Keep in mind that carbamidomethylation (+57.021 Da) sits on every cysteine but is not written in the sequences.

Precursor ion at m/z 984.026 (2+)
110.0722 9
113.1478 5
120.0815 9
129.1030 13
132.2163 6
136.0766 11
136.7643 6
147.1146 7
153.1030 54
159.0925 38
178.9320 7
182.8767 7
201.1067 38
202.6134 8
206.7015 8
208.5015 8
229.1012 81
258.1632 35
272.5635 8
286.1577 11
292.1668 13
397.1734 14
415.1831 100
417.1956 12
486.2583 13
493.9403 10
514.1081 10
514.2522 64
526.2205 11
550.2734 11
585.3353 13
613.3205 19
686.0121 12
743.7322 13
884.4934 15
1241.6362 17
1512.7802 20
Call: PMWVVLLEDGIEFYKK
Estimated probability: 0.99
Alternative assignments: none
PTMs: none | Molecular formula: C95H143N19O24S | Bond coverage: 8 of 15 | Protein's organism: Homo sapiens | Order not shown by the fragments: P1-M2, L7-D9, G10-E12, F13-K15
Assigned peaks: y1+ at 147.11; y4+ at 585.34; y7+ at 884.49; y10+ at 1241.64; b2+ at 229.10; b3+ at 415.18; b4+ at 514.25; b5+ at 613.32; y1-H2O+ at 129.10; b3-H2O+ at 397.17; a2+ at 201.11; a4+ at 486.26; internal-WV-CO at 258.16; internal-WV at 286.16; internal-YK at 292.17; internal-MWV at 417.20; imm F at 120.08; imm Y at 136.08; imm W at 159.09

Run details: Organism: Homo sapiens. Proteolysis: trypsin. Dissociation method: HCD.